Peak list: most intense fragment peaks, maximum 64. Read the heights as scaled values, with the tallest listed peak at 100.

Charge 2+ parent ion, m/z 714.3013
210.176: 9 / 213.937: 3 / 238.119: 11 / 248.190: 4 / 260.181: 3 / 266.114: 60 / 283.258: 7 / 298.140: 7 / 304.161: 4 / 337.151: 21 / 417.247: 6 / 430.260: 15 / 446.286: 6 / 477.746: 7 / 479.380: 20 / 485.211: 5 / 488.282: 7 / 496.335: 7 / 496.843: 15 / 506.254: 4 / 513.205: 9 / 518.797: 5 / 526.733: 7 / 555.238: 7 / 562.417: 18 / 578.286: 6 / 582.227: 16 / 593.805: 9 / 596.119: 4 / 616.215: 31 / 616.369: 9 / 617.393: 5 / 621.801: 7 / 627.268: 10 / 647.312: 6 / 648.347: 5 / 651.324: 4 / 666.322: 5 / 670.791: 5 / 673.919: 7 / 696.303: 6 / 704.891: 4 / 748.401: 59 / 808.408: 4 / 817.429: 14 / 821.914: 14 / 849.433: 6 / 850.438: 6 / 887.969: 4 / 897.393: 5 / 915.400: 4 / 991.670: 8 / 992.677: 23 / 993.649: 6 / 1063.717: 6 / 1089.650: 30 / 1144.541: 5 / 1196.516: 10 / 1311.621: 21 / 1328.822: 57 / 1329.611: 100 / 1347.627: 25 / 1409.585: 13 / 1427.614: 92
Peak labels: 304.16 = y2 +ER, 417.25 = y3 +L, 488.28 = y4 +A, 748.40 = y6 +PY, 915.40 = y7 +S(ph), 526.73 = y8(2+) +H, 555.24 = y9(2+) +G, 1196.52 = y10 +S, 627.27 = y11(2+) +G, 670.79 = y12(2+) +S, 513.21 = b6, 817.43 = y7-H3PO4, 897.39 = y7-H2O, 477.75 = y8-H3PO4(2+), 506.25 = y9-H3PO4(2+), 578.29 = y11-H3PO4(2+), 621.80 = y12-H3PO4(2+), 582.23 = b7-H3PO4, 485.21 = a6
Sequences that fit:
  SSGSGHS(ph)PYALER: 0.99
Chemical formula: C56H87N18O24P; Precursor mass error: +0.2 ppm; Explained intensity: 21%; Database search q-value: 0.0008; Source protein: Protein PRRC2B (PRRC2B, Q5JSZ5); Organism: Homo sapiens; Peptide ends: one end was not made by the enzyme; Order not fixed by the main ion series: P8-Y9, E12-R13

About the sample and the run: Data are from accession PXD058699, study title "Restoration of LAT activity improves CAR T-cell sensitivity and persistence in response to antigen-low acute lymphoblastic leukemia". Sample species: Homo sapiens. Proteolytic enzyme: trypsin. The mass spectrometer used for acquisition was Q Exactive HF-X. Where isotope peaks gave a fragment's charge, it was converted to its singly charged m/z.